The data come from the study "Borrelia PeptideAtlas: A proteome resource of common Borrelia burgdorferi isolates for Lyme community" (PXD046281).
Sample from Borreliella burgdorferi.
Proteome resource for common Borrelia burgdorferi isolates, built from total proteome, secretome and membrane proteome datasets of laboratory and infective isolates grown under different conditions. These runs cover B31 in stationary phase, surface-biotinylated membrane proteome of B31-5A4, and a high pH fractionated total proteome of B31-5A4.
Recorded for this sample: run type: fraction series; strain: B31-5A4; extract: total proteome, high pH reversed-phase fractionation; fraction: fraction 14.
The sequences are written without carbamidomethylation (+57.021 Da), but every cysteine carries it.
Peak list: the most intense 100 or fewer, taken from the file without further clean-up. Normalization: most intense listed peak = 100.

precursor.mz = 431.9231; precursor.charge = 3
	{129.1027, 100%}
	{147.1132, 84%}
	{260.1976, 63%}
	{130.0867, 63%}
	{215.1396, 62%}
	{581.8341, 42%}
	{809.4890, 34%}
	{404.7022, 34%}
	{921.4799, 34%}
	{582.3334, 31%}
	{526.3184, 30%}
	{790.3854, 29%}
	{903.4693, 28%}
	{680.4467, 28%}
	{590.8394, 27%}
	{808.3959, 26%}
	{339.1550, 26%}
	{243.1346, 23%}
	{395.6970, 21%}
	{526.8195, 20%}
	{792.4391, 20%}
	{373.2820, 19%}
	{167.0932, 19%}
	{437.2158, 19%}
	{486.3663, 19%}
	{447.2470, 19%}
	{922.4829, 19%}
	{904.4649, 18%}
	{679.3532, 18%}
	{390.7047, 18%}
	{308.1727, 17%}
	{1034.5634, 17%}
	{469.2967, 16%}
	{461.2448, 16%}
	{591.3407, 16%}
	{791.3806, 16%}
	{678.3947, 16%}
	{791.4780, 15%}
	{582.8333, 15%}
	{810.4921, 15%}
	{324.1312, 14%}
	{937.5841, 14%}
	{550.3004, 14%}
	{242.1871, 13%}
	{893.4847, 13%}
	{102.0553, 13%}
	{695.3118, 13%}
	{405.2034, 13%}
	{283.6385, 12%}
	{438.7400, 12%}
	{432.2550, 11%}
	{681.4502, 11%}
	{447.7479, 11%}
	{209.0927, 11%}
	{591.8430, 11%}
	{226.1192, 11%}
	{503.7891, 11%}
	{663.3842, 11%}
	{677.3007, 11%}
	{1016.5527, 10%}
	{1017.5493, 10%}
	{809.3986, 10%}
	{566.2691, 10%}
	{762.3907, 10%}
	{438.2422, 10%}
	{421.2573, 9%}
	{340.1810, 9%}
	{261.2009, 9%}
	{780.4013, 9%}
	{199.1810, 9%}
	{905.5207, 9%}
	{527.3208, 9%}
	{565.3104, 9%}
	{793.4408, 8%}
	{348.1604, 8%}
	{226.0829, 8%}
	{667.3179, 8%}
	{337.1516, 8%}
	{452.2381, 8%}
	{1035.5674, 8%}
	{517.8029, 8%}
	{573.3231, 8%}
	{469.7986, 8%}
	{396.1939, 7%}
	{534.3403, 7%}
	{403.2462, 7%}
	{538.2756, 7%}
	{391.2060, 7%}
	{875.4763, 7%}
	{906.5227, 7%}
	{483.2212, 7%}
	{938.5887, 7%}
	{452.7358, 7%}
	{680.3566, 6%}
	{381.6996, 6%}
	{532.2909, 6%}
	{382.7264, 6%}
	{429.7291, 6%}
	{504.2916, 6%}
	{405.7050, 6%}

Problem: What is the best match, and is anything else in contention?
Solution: KLT[+79.9663]KQLEIIK
Confidence in the match: high, 99%
Could also be: n/a

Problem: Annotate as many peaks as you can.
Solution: y1-H2O = 129.1027, y1 = 147.1132, y2 = 260.1976, y1-NH3 = 130.0867, b7 = 921.4799, b7-H2O = 903.4693, b6 = 792.4391, y3 = 373.2820, b7 isotope = 922.4829, b7-H2O isotope = 904.4649, b5 = 679.3532, b8 = 1034.5634, LEII internal = 469.2967, b7^2 = 461.2448, b2 = 242.1871, a7 = 893.4847, Imm-E = 102.0553, b8-H2O = 1016.5527, b8-H2O isotope = 1017.5493, b5^2 = 340.1810, y2 isotope = 261.2009, b6 isotope = 793.4408, b7-H2O^2 = 452.2381, b8 isotope = 1035.5674, y9-H3PO4^2 = 534.3403, b7-H2O^2 isotope = 452.7358, b5 isotope = 680.3566

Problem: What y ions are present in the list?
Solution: y1, y2 and y3.